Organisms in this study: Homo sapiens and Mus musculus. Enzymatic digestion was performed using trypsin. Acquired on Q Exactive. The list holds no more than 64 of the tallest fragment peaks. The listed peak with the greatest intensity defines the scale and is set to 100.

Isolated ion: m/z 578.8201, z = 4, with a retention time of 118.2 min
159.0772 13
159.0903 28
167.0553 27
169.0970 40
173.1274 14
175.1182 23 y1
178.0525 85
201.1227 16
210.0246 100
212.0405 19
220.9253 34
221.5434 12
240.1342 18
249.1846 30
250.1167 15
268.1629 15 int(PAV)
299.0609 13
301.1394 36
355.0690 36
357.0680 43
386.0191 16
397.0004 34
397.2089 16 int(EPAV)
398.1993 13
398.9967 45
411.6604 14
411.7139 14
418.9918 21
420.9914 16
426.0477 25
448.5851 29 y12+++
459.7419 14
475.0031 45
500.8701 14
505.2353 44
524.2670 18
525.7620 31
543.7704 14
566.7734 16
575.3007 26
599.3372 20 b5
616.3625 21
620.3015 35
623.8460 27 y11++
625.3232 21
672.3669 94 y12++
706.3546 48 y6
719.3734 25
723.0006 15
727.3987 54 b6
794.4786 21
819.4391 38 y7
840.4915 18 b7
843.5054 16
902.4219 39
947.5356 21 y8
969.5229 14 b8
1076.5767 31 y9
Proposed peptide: KVIEEQLEPAVEKISIMAER
Estimated probability: 99%
Molecular formula: C101H174N26O33S
Theoretical neutral mass: 2311.2457 Da
Error: +2.4 ppm
Explained intensity: 27%
Bonds covered: 10 of 19
From protein: Leucine-rich PPR motif-containing protein, mitochondrial (LRPPRC, P42704)
Protein's organism: Homo sapiens